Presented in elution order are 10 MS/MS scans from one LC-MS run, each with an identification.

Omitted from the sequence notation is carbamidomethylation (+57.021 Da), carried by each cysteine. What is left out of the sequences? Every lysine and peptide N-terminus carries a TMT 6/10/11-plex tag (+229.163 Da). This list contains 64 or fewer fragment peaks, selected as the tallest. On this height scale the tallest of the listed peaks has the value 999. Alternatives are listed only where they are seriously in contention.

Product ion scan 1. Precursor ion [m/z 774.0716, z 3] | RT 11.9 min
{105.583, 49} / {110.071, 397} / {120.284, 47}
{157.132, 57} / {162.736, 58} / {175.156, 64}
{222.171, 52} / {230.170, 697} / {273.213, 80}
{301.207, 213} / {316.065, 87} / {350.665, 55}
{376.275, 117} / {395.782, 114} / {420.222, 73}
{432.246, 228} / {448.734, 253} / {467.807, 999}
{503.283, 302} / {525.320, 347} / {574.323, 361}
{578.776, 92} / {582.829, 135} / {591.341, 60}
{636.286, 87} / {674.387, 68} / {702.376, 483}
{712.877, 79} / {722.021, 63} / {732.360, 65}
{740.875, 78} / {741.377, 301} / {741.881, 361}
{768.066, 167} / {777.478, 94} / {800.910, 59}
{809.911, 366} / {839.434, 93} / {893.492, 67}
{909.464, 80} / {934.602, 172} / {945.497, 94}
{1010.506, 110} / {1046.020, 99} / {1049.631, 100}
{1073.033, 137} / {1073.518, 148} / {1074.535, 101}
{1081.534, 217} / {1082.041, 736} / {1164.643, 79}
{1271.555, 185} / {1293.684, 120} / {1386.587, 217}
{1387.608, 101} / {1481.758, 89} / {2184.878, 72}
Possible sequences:
1) AMAAQHGMEDDGSGKK (99%)
Intensity explained: 75%; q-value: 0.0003; Source protein: Gelsolin (GSN, O93510); Neutral mass: 2319.193 Da
Fragment annotation: 376.275 y1 +K | 395.782 y3(2+) +GK | 934.602 y5 +GS | 467.807 y5(2+) | 1049.631 y6 +D | 525.320 y6(2+) | 1164.643 y7 +D | 582.829 y7(2+) | 1293.684 y8 +E | 712.877 y9(2+) +M | 1481.758 y10 +G | 741.377 y10(2+) | 809.911 y11(2+) +H | 909.464 y13(2+) +AQ | 1010.506 y15(2+) +MA | 301.207 b1 +A | 432.246 b2 +M | 503.283 b3 +A | 574.323 b4 +A | 702.376 b5 +Q | 839.434 b6 +H | 420.222 b6(2+) | 448.734 b7(2+) +G | 578.776 b9(2+) +ME | 1271.555 b10 +D | 636.286 b10(2+) | 1386.587 b11 +D | 800.910 y11-H2O(2+) | 273.213 a1 | 674.387 a5 | 768.066 p-H2O(3+) | 110.071 imm. H | 230.170 cleaved tag | 741.881 y10(2+)+i

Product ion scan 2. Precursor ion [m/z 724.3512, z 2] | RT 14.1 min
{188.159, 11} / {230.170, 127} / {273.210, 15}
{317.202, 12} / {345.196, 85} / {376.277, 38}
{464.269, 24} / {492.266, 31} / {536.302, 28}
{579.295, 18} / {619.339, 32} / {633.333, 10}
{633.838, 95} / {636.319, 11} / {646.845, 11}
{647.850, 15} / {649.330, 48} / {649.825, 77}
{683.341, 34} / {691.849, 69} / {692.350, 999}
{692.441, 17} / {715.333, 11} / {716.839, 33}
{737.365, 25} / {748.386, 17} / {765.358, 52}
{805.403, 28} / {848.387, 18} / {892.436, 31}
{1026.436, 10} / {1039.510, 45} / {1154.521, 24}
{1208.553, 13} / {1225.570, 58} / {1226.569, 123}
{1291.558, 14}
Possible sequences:
1) DFSGEM[+15.9949]CK (90%)
Intensity explained: 71%; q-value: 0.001; Source protein: Nucleolar transcription factor 1 (UBTF, A0A8V1A889); Neutral mass: 1446.688 Da
Fragment annotation: 376.277 y1 +K | 536.302 y2 +C | 683.341 y3 +M[+15.9949] | 345.196 b1 +D | 492.266 b2 +F | 579.295 b3 +S | 636.319 b4 +G | 765.358 b5 +E | 619.339 y3-CH4SO | 748.386 y4-CH4SO | 805.403 y5-CH4SO | 892.436 y6-CH4SO | 1039.510 y7-CH4SO | 317.202 a1 | 464.269 a2 | 737.365 a5 | 692.350 p-CH4SO(2+) | 230.170 cleaved tag

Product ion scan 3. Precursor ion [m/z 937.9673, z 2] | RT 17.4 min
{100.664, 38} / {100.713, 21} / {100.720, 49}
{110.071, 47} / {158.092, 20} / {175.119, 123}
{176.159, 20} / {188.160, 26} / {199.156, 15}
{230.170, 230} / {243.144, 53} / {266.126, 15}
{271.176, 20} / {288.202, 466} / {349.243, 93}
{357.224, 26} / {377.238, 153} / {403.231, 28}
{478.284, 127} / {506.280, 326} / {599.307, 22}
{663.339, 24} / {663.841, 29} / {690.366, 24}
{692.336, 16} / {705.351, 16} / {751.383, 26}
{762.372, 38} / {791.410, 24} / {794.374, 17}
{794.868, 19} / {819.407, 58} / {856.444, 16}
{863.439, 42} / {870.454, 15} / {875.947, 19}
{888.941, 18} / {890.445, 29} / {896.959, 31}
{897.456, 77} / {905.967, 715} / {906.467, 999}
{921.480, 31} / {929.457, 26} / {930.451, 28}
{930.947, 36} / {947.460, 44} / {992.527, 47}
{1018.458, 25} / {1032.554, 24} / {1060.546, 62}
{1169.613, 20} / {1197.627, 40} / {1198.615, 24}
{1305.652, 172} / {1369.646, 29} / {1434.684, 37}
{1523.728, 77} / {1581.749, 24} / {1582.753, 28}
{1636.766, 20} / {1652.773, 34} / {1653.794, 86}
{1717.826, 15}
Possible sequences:
1) FEPSEAGLHQM[+15.9949]DIR (99%)
Intensity explained: 80%; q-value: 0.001; Neutral mass: 1873.920 Da
Fragment annotation: 175.119 y1 +R | 288.202 y2 +I | 403.231 y3 +D | 1369.646 y12 | 377.238 b1 +F | 506.280 b2 +E | 690.366 b4 +PS | 819.407 b5 +E | 890.445 b6 +A | 947.460 b7 +G | 1060.546 b8 +L | 599.307 b9(2+) +H | 663.339 b10(2+) +Q | 794.374 b12(2+) +M[+15.9949]D | 158.092 y1-NH3 | 271.176 y2-NH3 | 751.383 y6-CH4SO | 992.527 y9-CH4SO | 1305.652 y12-CH4SO | 1523.728 b12-CH4SO | 349.243 a1 | 478.284 a2 | 791.410 a5 | 1032.554 a8 | 905.967 p-CH4SO(2+) | 929.457 p-NH3(2+) | 110.071 imm. H | 230.170 cleaved tag | 663.841 b10(2+)+i | 906.467 p-CH4SO(2+)+i

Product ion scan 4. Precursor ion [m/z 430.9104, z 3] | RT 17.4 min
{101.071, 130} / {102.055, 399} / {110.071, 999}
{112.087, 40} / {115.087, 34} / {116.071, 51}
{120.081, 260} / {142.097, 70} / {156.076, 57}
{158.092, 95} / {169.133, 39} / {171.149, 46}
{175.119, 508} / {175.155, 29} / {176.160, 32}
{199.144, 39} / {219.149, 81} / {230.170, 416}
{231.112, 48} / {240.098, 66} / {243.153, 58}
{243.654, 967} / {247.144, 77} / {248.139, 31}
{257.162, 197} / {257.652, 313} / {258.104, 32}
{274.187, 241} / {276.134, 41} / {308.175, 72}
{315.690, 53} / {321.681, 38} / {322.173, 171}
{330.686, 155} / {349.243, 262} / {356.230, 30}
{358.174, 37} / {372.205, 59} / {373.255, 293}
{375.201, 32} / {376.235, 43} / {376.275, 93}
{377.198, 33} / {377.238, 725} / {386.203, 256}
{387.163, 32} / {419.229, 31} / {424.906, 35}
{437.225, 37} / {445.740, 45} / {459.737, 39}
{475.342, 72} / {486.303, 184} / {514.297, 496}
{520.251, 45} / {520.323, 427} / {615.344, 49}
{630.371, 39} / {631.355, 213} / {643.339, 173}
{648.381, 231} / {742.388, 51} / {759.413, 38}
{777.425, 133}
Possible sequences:
1) FHEQFVVR (99%)
Intensity explained: 76%; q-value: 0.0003; Source protein: Fragile X messenger ribonucleoprotein 1 (FMR1, A0A8V0Z2R0); Neutral mass: 1289.709 Da
Fragment annotation: 175.119 y1 +R | 274.187 y2 +V | 373.255 y3 +V | 520.323 y4 +F | 648.381 y5 +Q | 777.425 y6 +E | 377.238 b1 +F | 514.297 b2 +H | 257.652 b2(2+) | 643.339 b3 +E | 322.173 b3(2+) | 386.203 b4(2+) +Q | 459.737 b5(2+) +F | 158.092 y1-NH3 | 257.162 y2-NH3 | 356.230 y3-NH3 | 631.355 y5-NH3 | 759.413 y6-H2O | 377.198 b4-H2O(2+) | 349.243 a1 | 486.303 a2 | 615.344 a3 | 424.906 p-H2O(3+) | 171.149 VV-CO internal | 199.144 VV internal | 219.149 FV-CO internal | 247.144 FV internal | 248.139 QF-CO internal | 276.134 QF internal | 375.201 QFV internal | 101.071 imm. Q | 102.055 imm. E | 110.071 imm. H | 112.087 imm. R-NH3 | 120.081 imm. F | 230.170 cleaved tag

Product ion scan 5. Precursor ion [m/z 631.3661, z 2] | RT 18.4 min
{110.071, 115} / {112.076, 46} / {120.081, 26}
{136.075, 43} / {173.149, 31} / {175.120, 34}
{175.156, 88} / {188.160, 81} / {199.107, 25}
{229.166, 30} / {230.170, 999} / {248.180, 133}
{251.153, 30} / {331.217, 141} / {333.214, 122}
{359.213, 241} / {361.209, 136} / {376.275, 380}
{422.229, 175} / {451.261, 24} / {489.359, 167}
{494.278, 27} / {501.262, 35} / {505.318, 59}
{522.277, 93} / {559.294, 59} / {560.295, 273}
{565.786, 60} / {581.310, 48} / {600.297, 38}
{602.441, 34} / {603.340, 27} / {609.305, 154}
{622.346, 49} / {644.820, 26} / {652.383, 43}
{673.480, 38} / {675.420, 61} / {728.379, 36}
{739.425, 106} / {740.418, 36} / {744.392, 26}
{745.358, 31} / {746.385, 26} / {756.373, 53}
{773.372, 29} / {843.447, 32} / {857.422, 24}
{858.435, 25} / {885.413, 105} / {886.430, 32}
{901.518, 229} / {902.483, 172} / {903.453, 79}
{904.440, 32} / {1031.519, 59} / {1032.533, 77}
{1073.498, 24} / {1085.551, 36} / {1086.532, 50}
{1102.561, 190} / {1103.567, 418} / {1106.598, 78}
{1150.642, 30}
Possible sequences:
1) MPEGEIK (90%)
Intensity explained: 34%; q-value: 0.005; Source protein: NADH dehydrogenase [ubiquinone] iron-sulfur protein 2, mitochondrial (NDUFS2, A0A8V1AEY5); Neutral mass: 1260.718 Da
Fragment annotation: 376.275 y1 +K | 489.359 y2 +I | 675.420 y4 +GE | 901.518 y6 +PE | 451.261 y6(2+) | 361.209 b1 +M | 773.372 b5 | 333.214 a1 | 230.170 cleaved tag

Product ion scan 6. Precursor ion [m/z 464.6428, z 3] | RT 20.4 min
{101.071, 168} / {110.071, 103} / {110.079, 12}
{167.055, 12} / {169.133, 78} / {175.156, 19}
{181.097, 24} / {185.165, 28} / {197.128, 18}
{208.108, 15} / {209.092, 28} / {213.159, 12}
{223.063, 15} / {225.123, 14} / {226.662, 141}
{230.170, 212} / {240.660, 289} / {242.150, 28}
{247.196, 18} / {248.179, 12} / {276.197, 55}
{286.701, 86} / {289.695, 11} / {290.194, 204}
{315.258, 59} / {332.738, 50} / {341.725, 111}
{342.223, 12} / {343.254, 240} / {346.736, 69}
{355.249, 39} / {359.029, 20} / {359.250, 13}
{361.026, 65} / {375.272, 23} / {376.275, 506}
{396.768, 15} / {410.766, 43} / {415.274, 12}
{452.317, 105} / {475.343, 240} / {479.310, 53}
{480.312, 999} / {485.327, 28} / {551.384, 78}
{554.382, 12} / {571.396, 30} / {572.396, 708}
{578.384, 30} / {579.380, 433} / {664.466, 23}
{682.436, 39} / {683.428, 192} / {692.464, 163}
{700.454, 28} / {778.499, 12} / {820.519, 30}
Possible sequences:
1) LHVLQPVK (99%)
Intensity explained: 85%; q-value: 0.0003; Source protein: Chromatin assembly factor 1 subunit A (CHAF1A, Q5R1T0); Neutral mass: 1390.907 Da
Fragment annotation: 376.275 y1 +K | 475.343 y2 +V | 572.396 y3 +P | 286.701 y3(2+) | 700.454 y4 +Q | 343.254 b1 +L | 480.312 b2 +H | 240.660 b2(2+) | 579.380 b3 +V | 290.194 b3(2+) | 692.464 b4 +L | 346.736 b4(2+) | 820.519 b5 +Q | 410.766 b5(2+) | 359.250 y1-NH3 | 554.382 y3-H2O | 683.428 y4-NH3 | 315.258 a1 | 452.317 a2 | 551.384 a3 | 664.466 a4 | 169.133 PV-CO internal | 185.165 VL-CO internal | 197.128 PV internal | 213.159 VL internal | 242.150 LQ internal | 101.071 imm. Q | 110.071 imm. H | 230.170 cleaved tag

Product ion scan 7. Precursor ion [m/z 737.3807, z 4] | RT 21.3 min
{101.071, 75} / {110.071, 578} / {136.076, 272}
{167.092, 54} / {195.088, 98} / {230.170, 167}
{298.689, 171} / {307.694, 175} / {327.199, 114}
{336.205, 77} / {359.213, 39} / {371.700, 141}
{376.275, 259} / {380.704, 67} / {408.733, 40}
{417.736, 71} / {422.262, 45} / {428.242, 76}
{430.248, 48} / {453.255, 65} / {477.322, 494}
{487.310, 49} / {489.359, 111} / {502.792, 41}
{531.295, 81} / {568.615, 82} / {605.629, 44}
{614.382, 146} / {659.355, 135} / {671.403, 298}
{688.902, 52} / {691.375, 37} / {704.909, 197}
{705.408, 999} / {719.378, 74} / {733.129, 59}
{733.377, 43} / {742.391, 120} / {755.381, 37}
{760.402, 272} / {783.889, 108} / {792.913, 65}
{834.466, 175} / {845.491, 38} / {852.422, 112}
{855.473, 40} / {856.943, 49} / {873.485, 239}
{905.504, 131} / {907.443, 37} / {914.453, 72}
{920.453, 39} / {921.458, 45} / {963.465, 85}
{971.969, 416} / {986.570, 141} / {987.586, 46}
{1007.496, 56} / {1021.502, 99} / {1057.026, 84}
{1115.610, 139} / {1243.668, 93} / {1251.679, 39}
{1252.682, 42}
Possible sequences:
1) EATQTLLEQHGFQDDVAYGHTK (99%)
Intensity explained: 74%; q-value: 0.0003; Source protein: Unconventional myosin-Ig (MYO1G, Q5ZMC2); Neutral mass: 2945.494 Da
Fragment annotation: 376.275 y1 +K | 477.322 y2 +T | 614.382 y3 +H | 307.694 y3(2+) | 671.403 y4 +G | 336.205 y4(2+) | 834.466 y5 +Y | 417.736 y5(2+) | 905.504 y6 +A | 453.255 y6(2+) | 502.792 y7(2+) +V | 755.381 y11(2+) | 783.889 y12(2+) +G | 852.422 y13(2+) +H | 568.615 y13(3+) | 359.213 b1 +E | 430.248 b2 +A | 531.295 b3 +T | 659.355 b4 +Q | 760.402 b5 +T | 873.485 b6 +L | 986.570 b7 +L | 1115.610 b8 +E | 1243.668 b9 +Q | 719.378 b11(2+) +HG | 792.913 b12(2+) +F | 856.943 b13(2+) +Q | 914.453 b14(2+) +D | 971.969 b15(2+) +D | 1021.502 b16(2+) +V | 1057.026 b17(2+) +A | 298.689 y3-H2O(2+) | 327.199 y4-H2O(2+) | 408.733 y5-H2O(2+) | 907.443 y14-H2O(2+) | 742.391 b5-H2O | 855.473 b6-H2O | 845.491 a6 | 733.129 p-NH3(4+) | 167.092 HG-CO internal | 195.088 HG internal | 101.071 imm. Q | 110.071 imm. H | 136.076 imm. Y | 230.170 cleaved tag | 733.377 p-NH3(4+)+i

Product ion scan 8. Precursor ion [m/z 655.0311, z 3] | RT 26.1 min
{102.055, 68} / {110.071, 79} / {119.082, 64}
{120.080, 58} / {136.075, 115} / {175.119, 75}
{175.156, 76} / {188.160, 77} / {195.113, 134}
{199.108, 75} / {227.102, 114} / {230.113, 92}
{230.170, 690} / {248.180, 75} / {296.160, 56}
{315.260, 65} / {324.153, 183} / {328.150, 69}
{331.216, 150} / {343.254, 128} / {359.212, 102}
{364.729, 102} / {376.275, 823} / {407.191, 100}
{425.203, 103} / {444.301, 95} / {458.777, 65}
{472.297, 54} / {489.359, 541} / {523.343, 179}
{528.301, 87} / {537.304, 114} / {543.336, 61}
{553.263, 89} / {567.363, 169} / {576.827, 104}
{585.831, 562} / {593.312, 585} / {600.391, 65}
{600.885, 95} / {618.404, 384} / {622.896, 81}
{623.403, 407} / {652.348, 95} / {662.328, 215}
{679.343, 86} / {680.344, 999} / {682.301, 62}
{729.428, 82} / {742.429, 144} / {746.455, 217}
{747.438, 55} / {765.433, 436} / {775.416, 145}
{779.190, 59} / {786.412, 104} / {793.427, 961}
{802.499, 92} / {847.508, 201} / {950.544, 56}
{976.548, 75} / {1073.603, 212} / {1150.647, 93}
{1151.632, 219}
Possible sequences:
1) TFDSLPPETQELK (99%)
Intensity explained: 74%; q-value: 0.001; Source protein: Elongation factor-like GTPase 1 (EFL1, F1NZK8); Neutral mass: 1962.071 Da
Fragment annotation: 376.275 y1 +K | 489.359 y2 +L | 618.404 y3 +E | 746.455 y4 +Q | 847.508 y5 +T | 976.548 y6 +E | 1073.603 y7 +P | 537.304 y7(2+) | 585.831 y8(2+) +P | 331.216 b1 +T | 593.312 b3 +FD | 680.344 b4 +S | 793.427 b5 +L | 600.391 y3-H2O | 729.428 y4-NH3 | 364.729 y4-H2O(2+) | 528.301 y7-H2O(2+) | 576.827 y8-H2O(2+) | 662.328 b4-H2O | 775.416 b5-H2O | 652.348 a4 | 765.433 a5 | 195.113 PP internal | 199.108 PE-CO internal | 227.102 PE internal | 230.113 TQ internal | 324.153 PPE internal | 328.150 PET internal | 425.203 PPET internal | 553.263 PPETQ internal | 682.301 PPETQE internal | 102.055 imm. E | 120.080 imm. F | 230.170 cleaved tag

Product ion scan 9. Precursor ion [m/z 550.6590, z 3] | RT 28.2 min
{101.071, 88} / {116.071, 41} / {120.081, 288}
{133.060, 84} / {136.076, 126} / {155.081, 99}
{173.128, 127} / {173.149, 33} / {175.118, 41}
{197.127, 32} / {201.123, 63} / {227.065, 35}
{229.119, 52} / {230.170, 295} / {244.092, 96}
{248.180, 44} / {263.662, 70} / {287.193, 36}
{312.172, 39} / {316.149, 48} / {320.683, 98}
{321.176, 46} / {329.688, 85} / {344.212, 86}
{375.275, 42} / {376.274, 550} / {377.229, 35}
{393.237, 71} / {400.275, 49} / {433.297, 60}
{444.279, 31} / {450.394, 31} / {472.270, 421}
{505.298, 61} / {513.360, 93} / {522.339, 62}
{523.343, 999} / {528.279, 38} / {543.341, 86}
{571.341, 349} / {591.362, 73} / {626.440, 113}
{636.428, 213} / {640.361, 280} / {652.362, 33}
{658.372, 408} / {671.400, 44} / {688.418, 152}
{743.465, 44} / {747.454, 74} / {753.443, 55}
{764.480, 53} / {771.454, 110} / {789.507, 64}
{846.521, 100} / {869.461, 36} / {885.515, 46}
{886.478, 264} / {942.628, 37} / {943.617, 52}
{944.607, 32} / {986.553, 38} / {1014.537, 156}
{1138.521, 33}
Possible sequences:
1) NQVSIDQIFK (99%)
Intensity explained: 69%; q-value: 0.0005; Neutral mass: 1648.955 Da
Fragment annotation: 376.274 y1 +K | 523.343 y2 +F | 636.428 y3 +I | 764.480 y4 +Q | 344.212 b1 +N | 472.270 b2 +Q | 571.341 b3 +V | 658.372 b4 +S | 771.454 b5 +I | 886.478 b6 +D | 1014.537 b7 +Q | 747.454 y4-NH3 | 640.361 b4-H2O | 753.443 b5-H2O | 869.461 b6-NH3 | 444.279 a2 | 543.341 a3 | 173.128 SI-CO internal | 201.123 SI internal | 229.119 ID internal | 244.092 DQ internal | 316.149 SID internal | 101.071 imm. Q | 120.081 imm. F | 230.170 cleaved tag

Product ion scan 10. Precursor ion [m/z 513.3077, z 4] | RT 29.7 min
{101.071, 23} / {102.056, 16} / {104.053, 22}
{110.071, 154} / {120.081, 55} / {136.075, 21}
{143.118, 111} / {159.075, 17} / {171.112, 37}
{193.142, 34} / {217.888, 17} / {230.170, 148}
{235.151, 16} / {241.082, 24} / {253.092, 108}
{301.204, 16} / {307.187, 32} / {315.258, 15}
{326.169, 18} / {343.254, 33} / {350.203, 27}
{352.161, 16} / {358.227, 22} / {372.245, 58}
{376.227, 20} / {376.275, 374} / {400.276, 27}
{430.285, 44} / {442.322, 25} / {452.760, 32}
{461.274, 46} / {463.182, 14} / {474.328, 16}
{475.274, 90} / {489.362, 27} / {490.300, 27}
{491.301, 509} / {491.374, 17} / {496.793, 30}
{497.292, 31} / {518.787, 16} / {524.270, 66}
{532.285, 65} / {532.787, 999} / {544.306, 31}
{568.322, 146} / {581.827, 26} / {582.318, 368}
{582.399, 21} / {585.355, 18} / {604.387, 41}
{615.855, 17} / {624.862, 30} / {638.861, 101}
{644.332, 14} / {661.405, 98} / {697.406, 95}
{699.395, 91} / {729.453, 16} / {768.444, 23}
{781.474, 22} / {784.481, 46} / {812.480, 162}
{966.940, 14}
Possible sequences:
1) LNQNLHDVLLGLDK (99%)
Intensity explained: 77%; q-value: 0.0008; Neutral mass: 2049.202 Da
Fragment annotation: 376.275 y1 +K | 491.301 y2 +D | 604.387 y3 +L | 661.405 y4 +G | 343.254 b1 +L | 585.355 b3 +NQ | 699.395 b4 +N | 812.480 b5 +L | 475.274 b6(2+) +H | 532.787 b7(2+) +D | 582.318 b8(2+) +V | 638.861 b9(2+) +L | 568.322 b3-NH3 | 524.270 b7-NH3(2+) | 315.258 a1 | 784.481 a5 | 143.118 LG-CO internal | 171.112 LG internal | 253.092 HD internal | 352.161 HDV internal | 101.071 imm. Q | 110.071 imm. H | 230.170 cleaved tag

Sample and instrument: Species sampled: Gallus gallus. The sample: strain: specific-pathogen-free chicken; material: bursa of Fabricius; fraction: 8. The proteins underwent trypsin digestion. Instrument used: Q Exactive Plus. Fragmentation used: HCD.